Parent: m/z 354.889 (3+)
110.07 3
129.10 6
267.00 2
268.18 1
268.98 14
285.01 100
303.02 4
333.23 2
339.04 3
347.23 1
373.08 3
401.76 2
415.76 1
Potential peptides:
1. RPLRGLHTL | 90%
Chemical formula: C47H83N17O11 | Bond coverage: 2 of 8 | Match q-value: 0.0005 | Protein match: Podocan-like protein 1 (PODNL1, Q6PEZ8) | Protein's organism: Homo sapiens | Precursor neutral mass: 1061.645 Da | Order taken from the database: R1-L6, T8-L9
Ion assignments:
- imm(H), 110.07
- b6++, 347.23
- b7++, 415.76

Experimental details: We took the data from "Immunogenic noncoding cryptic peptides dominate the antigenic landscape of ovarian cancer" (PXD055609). Sample origin: Homo sapiens. Conditions of this sample: clinical group: metastatic ovarian cancer; extract: HLA class I immunopeptidome. No protease was used to prepare these peptides. Fragmentation was carried out by HCD, with Orbitrap Eclipse as the instrument.